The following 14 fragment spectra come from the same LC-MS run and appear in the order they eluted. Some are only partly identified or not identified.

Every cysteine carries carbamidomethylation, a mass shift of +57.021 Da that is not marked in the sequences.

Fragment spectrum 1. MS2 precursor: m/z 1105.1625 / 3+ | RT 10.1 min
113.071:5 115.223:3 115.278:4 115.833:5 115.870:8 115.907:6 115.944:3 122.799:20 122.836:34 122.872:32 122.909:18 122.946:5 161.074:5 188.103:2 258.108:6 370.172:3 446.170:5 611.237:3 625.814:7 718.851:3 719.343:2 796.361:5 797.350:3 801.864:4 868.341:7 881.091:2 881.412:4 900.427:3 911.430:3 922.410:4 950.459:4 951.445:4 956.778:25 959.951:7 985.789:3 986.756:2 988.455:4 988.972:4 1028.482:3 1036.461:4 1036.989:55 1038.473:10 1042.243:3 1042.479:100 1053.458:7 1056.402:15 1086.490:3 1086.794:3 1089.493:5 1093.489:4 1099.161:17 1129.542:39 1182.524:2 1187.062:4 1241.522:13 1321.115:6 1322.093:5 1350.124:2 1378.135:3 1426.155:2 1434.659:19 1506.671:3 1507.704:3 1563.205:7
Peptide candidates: {"GMP(ox)GSP(ox)GGPGNDGKPGPP(ox)GSQGESGRP(ox)GPP(ox)GPSGPR": "30%"}
Assigned peaks: 161.074 (a2) | 258.108 (internal P(ox)GS) | 446.170 (b5) | 625.814 (y13^2+) | 718.851 (y15^2+) | 911.430 (y19^2+) | 950.459 (y10) | 951.445 (y20-NH3^2+) | 959.951 (y20^2+) | 988.455 (y21^2+) | 1028.482 (y22-NH3^2+) | 1036.989 (y22^2+) | 1042.479 (y34^3+) | 1056.402 (b12) | 1099.161 (p-H2O^3+) | 1129.542 (y24^2+) | 1182.524 (b26^2+) | 1187.062 (y25^2+) | 1241.522 (b14) | 1321.115 (y28^2+) | 1378.135 (y30^2+) | 1426.155 (y31-NH3^2+) | 1434.659 (y31^2+) | 1506.671 (y33^2+) | 1563.205 (y34^2+)

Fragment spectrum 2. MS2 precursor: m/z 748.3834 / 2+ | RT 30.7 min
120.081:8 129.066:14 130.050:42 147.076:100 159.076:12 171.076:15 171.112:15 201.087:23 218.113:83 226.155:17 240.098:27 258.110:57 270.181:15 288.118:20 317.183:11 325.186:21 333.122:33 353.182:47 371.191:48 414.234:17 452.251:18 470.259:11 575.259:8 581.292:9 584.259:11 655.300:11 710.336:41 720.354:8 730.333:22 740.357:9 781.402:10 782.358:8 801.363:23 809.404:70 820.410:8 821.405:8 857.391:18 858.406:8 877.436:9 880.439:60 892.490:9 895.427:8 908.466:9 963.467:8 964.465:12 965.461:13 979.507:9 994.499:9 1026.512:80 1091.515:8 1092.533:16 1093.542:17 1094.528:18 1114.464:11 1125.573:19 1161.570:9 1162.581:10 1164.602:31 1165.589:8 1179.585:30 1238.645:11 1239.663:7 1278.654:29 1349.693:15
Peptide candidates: {"EQIVPKPEEEVAQ": "99%"}
Share of listed intensity explained: 58%
Residues whose order the peaks leave open: E1-Q2, P5-K6, P7-E8
Assigned peaks: 129.066 (y1-H2O) | 130.050 (y1-NH3) | 147.076 (y1) | 171.112 (internal VA) | 201.087 (y2-NH3) | 218.113 (y2) | 226.155 (internal PK) | 240.098 (b2-H2O) | 258.110 (b2) | 317.183 (y3) | 353.182 (b3-H2O) | 371.191 (b3) | 452.251 (b4-H2O) | 470.259 (b4) | 575.259 (y5) | 581.292 (b10-H2O^2+) | 584.259 (internal PEEEV) | 710.336 (internal PKPEEE) | 801.363 (y7) | 1026.512 (y9) | 1125.573 (y10) | 1161.570 (b10-H2O) | 1162.581 (b10-H2O M+1) | 1179.585 (b10) | 1238.645 (y11) | 1278.654 (b11) | 1349.693 (b12)

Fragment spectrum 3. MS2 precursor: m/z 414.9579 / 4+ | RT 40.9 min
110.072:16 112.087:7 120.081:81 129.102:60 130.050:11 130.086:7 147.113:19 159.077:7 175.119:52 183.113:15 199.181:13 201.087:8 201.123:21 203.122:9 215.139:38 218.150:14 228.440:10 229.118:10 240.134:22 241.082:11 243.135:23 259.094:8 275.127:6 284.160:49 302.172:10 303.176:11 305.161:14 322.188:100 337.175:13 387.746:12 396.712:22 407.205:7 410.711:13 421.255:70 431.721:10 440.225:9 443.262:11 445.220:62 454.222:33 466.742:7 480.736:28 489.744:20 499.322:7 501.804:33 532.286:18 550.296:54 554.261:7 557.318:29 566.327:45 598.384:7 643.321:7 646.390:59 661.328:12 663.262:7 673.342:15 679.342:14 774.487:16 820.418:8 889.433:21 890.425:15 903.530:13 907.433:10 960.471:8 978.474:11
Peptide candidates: {"LLHHGDFSAEEVFR": "99%"}
Share of listed intensity explained: 56%
Species: Rattus norvegicus
Residues whose order the peaks leave open: L1-D6
Assigned peaks: 110.072 (imm(H)) | 112.087 (imm(R-NH3)) | 120.081 (imm(F)) | 159.077 (internal SA) | 175.119 (y1) | 199.181 (a2) | 201.087 (internal AE) | 201.123 (internal EV-CO) | 229.118 (internal EV) | 241.082 (internal EE-H2O) | 259.094 (internal EE) | 275.127 (internal HH) | 305.161 (y2-NH3) | 322.188 (y2) | 337.175 (b6^2+) | 410.711 (b7^2+) | 421.255 (y3) | 445.220 (b8-H2O^2+) | 454.222 (b8^2+) | 480.736 (b9-H2O^2+) | 489.744 (b9^2+) | 532.286 (y4-H2O) | 550.296 (y4) | 554.261 (b10^2+) | 661.328 (y5-H2O) | 673.342 (b6) | 679.342 (y5) | 820.418 (b7) | 889.433 (b8-H2O) | 907.433 (b8) | 960.471 (b9-H2O) | 978.474 (b9)

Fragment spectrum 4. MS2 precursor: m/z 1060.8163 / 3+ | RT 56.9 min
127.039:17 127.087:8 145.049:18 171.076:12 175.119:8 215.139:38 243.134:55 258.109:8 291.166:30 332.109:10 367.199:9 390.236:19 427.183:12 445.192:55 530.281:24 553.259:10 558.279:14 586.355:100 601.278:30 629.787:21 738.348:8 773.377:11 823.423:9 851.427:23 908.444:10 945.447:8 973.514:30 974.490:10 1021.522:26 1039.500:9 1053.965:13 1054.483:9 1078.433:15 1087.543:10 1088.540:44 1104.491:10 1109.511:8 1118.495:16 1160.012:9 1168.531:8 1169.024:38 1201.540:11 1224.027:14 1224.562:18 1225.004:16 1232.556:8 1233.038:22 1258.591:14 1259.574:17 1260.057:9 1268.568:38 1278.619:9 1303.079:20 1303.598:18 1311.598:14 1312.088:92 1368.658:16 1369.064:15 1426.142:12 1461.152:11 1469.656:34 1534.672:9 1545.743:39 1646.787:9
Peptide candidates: {"LESDISAQTEYCHTPCTVN(deam)CNIPVVSGK": "90%", "LESDISAQTEYCHTPCTVNCN(deam)IPVVSGK": "10%"}
The doubt is over which residue is modified.
Share of listed intensity explained: 65%
Species: Rattus norvegicus
Residues whose order the peaks leave open: L1-E2, Y11-H13, P15-V18, C20-I22, P23-V24, S26-K28
Assigned peaks, taking the likeliest candidate: 215.139 (a2) | 243.134 (b2) | 291.166 (y3) | 332.109 (internal ESD) | 390.236 (y4) | 427.183 (b4-H2O) | 445.192 (b4) | 530.281 (a5) | 558.279 (b5) | 586.355 (y6) | 773.377 (y14^2+) | 945.447 (b9) | 973.514 (y9) | 1053.965 (y18^2+) | 1088.540 (y10) | 1118.495 (y19^2+) | 1160.012 (y20-H2O^2+) | 1169.024 (y20^2+) | 1224.027 (y21-H2O^2+) | 1233.038 (y21^2+) | 1259.574 (y22-H2O^2+) | 1260.057 (y22-NH3^2+) | 1268.568 (y22^2+) | 1303.079 (y23-H2O^2+) | 1312.088 (y23^2+) | 1426.142 (y25^2+) | 1461.152 (y26-NH3^2+) | 1469.656 (y26^2+) | 1545.743 (y14) | 1646.787 (y15)

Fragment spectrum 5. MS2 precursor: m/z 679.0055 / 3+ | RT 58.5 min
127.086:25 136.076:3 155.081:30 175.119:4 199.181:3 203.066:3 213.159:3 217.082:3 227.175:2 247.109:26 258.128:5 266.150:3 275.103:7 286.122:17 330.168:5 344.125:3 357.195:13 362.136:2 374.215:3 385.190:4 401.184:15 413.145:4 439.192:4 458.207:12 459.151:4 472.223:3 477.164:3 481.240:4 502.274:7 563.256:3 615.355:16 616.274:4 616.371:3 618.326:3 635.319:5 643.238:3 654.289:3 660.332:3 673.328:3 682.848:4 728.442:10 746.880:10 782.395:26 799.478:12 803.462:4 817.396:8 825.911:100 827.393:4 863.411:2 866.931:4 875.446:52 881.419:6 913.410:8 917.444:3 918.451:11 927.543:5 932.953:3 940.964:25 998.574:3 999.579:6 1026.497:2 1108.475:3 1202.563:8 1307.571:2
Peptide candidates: {"GPMVSAQESQAQAILQQAR plus a sodium ion in place of a proton (+21.982 Da), site not determined": "90%"}
Species: Rattus norvegicus
Assigned peaks: 127.086 (a2) | 155.081 (b2) | 175.119 (y1) | 199.181 (internal IL-CO) | 227.175 (internal IL) | 258.128 (a3) | 286.122 (b3) | 357.195 (a4) | 374.215 (y3) | 385.190 (b4) | 472.223 (b5) | 502.274 (y4) | 615.355 (y5) | 654.289 (b7-NH3) | 673.328 (p-NH3^3+) | 682.848 (y12^2+) | 728.442 (y6) | 746.880 (y13^2+) | 782.395 (y14^2+) | 799.478 (y7) | 817.396 (y15-NH3^2+) | 825.911 (y15^2+) | 866.931 (y16-NH3^2+) | 875.446 (y16^2+) | 927.543 (y8) | 940.964 (y17^2+) | 998.574 (y9) | 1108.475 (b11) | 1307.571 (b13)

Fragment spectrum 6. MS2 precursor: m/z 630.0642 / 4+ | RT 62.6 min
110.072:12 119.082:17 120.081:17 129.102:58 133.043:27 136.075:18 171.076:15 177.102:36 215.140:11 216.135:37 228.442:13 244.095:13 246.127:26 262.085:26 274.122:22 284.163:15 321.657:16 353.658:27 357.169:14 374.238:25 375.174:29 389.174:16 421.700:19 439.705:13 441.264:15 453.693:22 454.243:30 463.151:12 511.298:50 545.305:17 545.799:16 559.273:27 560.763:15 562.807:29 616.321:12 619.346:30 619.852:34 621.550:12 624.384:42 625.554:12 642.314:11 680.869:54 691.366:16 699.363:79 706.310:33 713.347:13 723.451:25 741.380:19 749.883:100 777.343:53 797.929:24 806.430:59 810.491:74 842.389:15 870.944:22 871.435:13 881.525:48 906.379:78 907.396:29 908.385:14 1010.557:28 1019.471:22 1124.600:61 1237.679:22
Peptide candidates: {"SKVEDM(ox)AELTCLNEASVLHNLK": "99%"}
Share of listed intensity explained: 75%
Residues whose order the peaks leave open: S1-K2, V3-D5, N20-K22
Assigned peaks: 110.072 (imm(H)) | 129.102 (y1-H2O) | 133.043 (imm(C(cam))) | 215.140 (internal LT) | 216.135 (b2) | 244.095 (internal NE) | 246.127 (internal CL-CO) | 262.085 (internal TC) | 274.122 (internal CL) | 353.658 (b6^2+) | 374.238 (y3) | 389.174 (b7^2+) | 441.264 (y8^2+) | 453.693 (b8^2+) | 463.151 (internal EDM(ox)A) | 511.298 (y4) | 559.273 (b5) | 560.763 (b10^2+) | 562.807 (y10^2+) | 619.346 (y11^2+) | 619.852 (y11^2+ M+1) | 624.384 (y5) | 625.554 (p-H2O^4+) | 699.363 (y12^2+) | 706.310 (b6) | 713.347 (b7-CH4SO) | 723.451 (y6) | 741.380 (y13-NH3^2+) | 749.883 (y13^2+) | 777.343 (b7) | 797.929 (y14-NH3^2+) | 806.430 (y14^2+) | 810.491 (y7) | 842.389 (b8-CH4SO) | 870.944 (y15^2+) | 881.525 (y8) | 906.379 (b8) | 1010.557 (y9) | 1019.471 (b9) | 1124.600 (y10) | 1237.679 (y11)

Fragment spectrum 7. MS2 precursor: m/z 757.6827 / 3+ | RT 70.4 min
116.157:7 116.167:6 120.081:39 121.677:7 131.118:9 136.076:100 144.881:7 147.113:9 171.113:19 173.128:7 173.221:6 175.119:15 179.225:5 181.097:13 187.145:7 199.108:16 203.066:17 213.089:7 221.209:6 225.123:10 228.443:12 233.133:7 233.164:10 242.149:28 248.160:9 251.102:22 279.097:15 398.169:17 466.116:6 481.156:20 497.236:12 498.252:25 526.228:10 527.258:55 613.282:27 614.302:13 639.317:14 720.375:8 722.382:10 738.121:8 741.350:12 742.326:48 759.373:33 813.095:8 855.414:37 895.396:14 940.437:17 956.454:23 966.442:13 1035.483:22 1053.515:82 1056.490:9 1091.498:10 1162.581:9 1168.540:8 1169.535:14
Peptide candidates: {"IQSYFVSDYDPTIEDSYTK": "99%"}
Share of listed intensity explained: 73%
Species: Rattus norvegicus
Residues whose order the peaks leave open: I1-Q2, S3-F5, V6-D8, S16-Y17
Assigned peaks: 120.081 (imm(F)) | 136.076 (imm(Y)) | 147.113 (y1) | 171.113 (internal PT-CO) | 181.097 (internal PT-H2O) | 199.108 (internal PT) | 203.066 (internal SD) | 213.089 (internal DP) | 225.123 (b2-NH3) | 242.149 (b2) | 248.160 (y2) | 251.102 (internal SY) | 279.097 (internal DY) | 398.169 (internal SYF) | 481.156 (internal SDYD) | 497.236 (internal SYFV) | 498.252 (y4) | 526.228 (internal QSYF) | 527.258 (y9^2+) | 613.282 (y5) | 639.317 (b5) | 720.375 (b6-H2O) | 742.326 (y6) | 855.414 (y7) | 940.437 (b8) | 956.454 (y8) | 1035.483 (y9-H2O) | 1053.515 (y9) | 1168.540 (y10)

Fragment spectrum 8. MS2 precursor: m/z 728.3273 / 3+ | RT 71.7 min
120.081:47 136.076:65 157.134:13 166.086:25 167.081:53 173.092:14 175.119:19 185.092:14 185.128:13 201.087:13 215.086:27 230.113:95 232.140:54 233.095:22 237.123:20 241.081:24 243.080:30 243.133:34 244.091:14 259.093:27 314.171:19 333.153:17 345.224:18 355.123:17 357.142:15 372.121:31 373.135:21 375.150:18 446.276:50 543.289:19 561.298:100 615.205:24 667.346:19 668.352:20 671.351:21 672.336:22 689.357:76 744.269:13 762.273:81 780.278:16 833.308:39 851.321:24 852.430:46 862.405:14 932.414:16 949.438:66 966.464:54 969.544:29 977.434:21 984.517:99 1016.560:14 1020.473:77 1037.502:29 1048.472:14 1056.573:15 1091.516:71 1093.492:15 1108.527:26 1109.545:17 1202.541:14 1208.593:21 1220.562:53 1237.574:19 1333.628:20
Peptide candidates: unknown

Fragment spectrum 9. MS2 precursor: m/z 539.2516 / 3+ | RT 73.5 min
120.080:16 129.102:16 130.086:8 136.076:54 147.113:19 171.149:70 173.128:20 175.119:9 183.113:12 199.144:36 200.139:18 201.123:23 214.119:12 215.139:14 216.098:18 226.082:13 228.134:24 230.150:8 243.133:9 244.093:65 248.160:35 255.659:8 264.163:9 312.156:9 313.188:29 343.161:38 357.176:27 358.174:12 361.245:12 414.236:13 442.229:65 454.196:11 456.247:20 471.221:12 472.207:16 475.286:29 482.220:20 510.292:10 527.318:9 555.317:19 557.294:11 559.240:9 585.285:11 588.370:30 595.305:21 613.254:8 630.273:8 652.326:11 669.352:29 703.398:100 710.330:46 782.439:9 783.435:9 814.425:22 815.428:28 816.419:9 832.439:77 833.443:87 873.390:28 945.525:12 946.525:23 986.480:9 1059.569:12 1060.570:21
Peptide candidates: {"SIDNEALYDICFR": "99%"}
Share of listed intensity explained: 19%
Residues whose order the peaks leave open: S1-I2, D3-E5, C11-F12
Assigned peaks: 120.080 (imm(F)) | 136.076 (imm(Y)) | 173.128 (a2) | 175.119 (y1) | 183.113 (b2-H2O) | 201.123 (b2) | 482.220 (y3) | 559.240 (b5) | 595.305 (y4) | 613.254 (b6-NH3) | 630.273 (b6) | 710.330 (y5) | 873.390 (y6) | 986.480 (y7)

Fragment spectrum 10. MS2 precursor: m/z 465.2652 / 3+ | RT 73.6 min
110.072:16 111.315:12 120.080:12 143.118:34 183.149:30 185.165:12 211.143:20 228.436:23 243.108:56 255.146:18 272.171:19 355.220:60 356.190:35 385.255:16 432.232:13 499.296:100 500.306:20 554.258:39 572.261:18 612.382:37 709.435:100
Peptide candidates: {"NQLSEIPLNLPR": "99%"}
Share of listed intensity explained: 79%
Species: Rattus norvegicus
Residues whose order the peaks leave open: N1-Q2, S4-E5, P11-R12
Assigned peaks: 183.149 (internal IP-CO) | 211.143 (internal IP) | 243.108 (b2) | 255.146 (y2-NH3) | 272.171 (y2) | 355.220 (y6^2+) | 356.190 (b3) | 385.255 (y3) | 499.296 (y4) | 554.258 (b5-H2O) | 572.261 (b5) | 612.382 (y5) | 709.435 (y6)

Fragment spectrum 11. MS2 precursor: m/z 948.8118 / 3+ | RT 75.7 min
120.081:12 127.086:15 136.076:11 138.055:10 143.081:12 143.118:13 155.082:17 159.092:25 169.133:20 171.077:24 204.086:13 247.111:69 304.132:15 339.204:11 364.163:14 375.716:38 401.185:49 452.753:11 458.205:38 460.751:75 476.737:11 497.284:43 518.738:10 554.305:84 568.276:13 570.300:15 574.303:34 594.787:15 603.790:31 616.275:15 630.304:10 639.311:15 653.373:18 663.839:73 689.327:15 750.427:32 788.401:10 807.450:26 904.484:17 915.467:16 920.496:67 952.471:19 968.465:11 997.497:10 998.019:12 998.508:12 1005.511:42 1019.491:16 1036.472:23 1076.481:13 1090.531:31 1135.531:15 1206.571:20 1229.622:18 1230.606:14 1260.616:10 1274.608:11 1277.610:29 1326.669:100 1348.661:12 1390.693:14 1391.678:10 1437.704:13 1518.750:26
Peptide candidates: {"TALPHGTDNEVAALQPPLVQLHEGSSY": "90%"}
Share of listed intensity explained: 32%
Species: Rattus norvegicus
Residues whose order the peaks leave open: T1-E10, P17-L18, V19-Y27
Assigned peaks: 136.076 (imm(Y)) | 155.082 (b2-H2O) | 339.204 (internal LQP) | 518.738 (b10^2+) | 568.276 (b11^2+) | 594.787 (b12-H2O^2+) | 603.790 (b12^2+) | 630.304 (b13-H2O^2+) | 639.311 (b13^2+) | 663.839 (y12^2+) | 904.484 (b18-H2O^2+) | 1019.491 (y9) | 1036.472 (b10) | 1135.531 (b11) | 1206.571 (b12) | 1229.622 (y11) | 1277.610 (b13) | 1326.669 (y12) | 1390.693 (b14) | 1437.704 (y13-NH3) | 1518.750 (b15)

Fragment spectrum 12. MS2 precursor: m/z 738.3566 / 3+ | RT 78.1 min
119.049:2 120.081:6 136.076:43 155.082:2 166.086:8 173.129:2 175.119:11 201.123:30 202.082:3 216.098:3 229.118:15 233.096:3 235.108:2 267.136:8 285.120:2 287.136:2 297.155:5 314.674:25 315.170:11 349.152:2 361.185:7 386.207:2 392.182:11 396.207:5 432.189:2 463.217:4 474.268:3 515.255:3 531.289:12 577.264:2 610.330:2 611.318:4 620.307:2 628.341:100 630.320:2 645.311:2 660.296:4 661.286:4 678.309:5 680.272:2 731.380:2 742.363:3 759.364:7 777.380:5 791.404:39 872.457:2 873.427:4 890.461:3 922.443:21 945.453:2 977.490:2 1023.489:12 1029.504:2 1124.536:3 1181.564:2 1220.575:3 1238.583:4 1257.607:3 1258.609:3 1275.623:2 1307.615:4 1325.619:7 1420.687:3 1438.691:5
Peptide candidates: unidentified

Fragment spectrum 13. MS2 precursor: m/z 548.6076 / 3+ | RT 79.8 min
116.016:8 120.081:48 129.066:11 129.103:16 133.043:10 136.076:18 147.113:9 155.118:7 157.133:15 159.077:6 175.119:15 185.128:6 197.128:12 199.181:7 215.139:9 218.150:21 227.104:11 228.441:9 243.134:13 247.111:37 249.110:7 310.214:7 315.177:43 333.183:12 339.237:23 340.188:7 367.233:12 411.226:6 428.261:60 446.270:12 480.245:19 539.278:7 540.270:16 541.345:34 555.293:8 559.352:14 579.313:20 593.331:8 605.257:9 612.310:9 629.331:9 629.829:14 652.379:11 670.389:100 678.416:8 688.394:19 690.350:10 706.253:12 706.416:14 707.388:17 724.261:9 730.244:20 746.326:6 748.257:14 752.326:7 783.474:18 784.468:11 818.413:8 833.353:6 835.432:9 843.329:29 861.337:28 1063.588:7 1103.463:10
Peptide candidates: unassigned

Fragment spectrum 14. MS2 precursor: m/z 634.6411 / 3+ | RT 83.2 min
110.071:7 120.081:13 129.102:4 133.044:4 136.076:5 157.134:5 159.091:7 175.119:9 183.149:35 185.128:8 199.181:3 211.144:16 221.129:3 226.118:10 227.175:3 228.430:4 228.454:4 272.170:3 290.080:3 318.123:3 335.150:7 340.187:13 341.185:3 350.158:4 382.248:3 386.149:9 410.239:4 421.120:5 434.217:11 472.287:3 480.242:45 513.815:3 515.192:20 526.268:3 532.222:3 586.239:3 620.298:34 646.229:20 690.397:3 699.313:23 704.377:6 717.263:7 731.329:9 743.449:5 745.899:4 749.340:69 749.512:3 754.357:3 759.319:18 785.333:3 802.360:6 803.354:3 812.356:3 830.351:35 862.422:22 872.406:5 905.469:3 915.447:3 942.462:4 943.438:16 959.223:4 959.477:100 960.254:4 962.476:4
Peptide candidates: {"IAPQCEMIPIEWVCR": "99%"}
Share of listed intensity explained: 81%
Residues whose order the peaks leave open: I1-A2, P3-Q4, C5-E6
Assigned peaks: 133.044 (imm(C(cam))) | 157.134 (a2) | 159.091 (imm(W)) | 175.119 (y1) | 183.149 (internal IP-CO) | 185.128 (b2) | 211.144 (internal IP) | 226.118 (internal PQ) | 290.080 (internal CE) | 318.123 (y2-NH3) | 335.150 (y2) | 340.187 (internal PIE) | 382.248 (a4) | 386.149 (internal PQC) | 410.239 (b4) | 421.120 (internal CEM) | 434.217 (y3) | 480.242 (y7^2+) | 515.192 (internal PQCE) | 526.268 (internal PIEW) | 620.298 (y4) | 646.229 (internal PQCEM) | 699.313 (b6) | 731.329 (y5-H2O) | 749.340 (y5) | 759.319 (internal PQCEMI) | 802.360 (y12-NH3^2+) | 830.351 (b7) | 862.422 (y6) | 915.447 (a8) | 943.438 (b8) | 959.477 (y7)

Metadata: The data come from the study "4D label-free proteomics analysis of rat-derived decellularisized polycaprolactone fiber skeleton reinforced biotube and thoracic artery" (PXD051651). This sample is of Rattus norvegicus origin. Sample conditions: material: decellularized polycaprolactone fiber reinforced biotube. The digestion used trypsin. Note that the data were acquired on Orbitrap Fusion with HCD fragmentation.